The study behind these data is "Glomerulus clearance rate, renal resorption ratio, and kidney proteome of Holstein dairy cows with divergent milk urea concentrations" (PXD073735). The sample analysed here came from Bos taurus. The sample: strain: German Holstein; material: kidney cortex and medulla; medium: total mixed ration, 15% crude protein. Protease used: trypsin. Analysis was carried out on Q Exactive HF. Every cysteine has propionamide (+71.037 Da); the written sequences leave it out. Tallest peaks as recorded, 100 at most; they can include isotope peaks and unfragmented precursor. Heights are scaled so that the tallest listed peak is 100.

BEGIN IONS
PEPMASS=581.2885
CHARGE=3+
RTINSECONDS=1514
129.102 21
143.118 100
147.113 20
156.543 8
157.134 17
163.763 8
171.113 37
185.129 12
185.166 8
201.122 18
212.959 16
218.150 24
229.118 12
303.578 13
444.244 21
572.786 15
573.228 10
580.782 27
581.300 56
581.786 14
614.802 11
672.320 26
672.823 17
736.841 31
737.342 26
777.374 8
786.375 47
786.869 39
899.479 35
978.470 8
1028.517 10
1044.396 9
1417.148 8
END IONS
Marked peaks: 147.113 y1 +K, 218.150 y2 +A, 444.244 y4 +PE, 899.479 y8, 1028.517 y9 +E, 614.802 y11^2 +AE, 672.320 y12^2 +D, 736.841 y13^2 +E, 786.375 y14^2 +V, 171.113 b2 +AV, 129.102 y1-H2O, 201.122 y2-NH3, 777.374 y14-H2O^2, 143.118 a2, 229.118 VE internal, 672.823 y12^2 M+1, 737.342 y13^2 M+1
Ranking: {"AVVEDAEEPKTEPEAK": "99%"}
Elemental formula: C74H120N18O30
Monoisotopic mass: 1740.8418 Da
Precursor mass error: +1.1 ppm
Matched intensity: 64%
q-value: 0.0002
Organism: Bos taurus
Residues the ladder does not order: A1-V2, A6-E7, P9-E12, P13-E14